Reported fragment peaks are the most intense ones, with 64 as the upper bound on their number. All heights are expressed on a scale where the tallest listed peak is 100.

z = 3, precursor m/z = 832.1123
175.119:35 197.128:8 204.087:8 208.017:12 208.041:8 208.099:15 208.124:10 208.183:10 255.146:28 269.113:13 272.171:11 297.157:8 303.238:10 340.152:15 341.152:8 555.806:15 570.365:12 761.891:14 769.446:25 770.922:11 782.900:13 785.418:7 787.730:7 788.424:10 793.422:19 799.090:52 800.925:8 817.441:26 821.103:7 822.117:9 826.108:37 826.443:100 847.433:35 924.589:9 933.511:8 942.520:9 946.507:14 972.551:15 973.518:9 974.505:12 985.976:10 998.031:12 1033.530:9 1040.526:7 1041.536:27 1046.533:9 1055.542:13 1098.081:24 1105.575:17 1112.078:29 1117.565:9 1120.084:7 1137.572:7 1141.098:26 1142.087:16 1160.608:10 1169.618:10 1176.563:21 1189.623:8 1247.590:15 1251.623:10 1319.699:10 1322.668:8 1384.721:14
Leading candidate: VPAQSESVRRPWEK(+56.03)NSTTLPR
How sure: tentative, 40%
Other candidates: something unlisted (tentative, 60%)
Annotated peaks: 175.119 = y1, 272.171 = y2, 788.424 = y7, 972.551 = y8, 1384.721 = y11, 770.922 = y12²⁺, 799.090 = y20³⁺, 197.128 = b2, 555.806 = b10²⁺, 761.891 = b13²⁺, 1055.542 = b18²⁺, 1112.078 = b19²⁺, 1160.608 = b20²⁺, 255.146 = y2-NH3, 933.511 = y15-NH3²⁺, 998.031 = y16-NH3²⁺, 1041.536 = y17-NH3²⁺, 1105.575 = y18-NH3²⁺, 1141.098 = y19-NH3²⁺, 1046.533 = b18-H2O²⁺, 826.108 = precursor-H2O³⁺, 826.443 = precursor-NH3³⁺, 297.157 = int PAQ

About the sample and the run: Sample organism: Homo sapiens. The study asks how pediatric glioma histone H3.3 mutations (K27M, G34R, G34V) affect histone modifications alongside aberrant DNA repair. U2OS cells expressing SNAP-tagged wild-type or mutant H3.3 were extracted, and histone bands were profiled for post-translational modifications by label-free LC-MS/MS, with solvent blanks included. Sample details: strain: U2OS; material: cells (histone gel bands from total extract). The peptides result from digestion with trypsin. Run on Q Exactive HF, fragmented with HCD.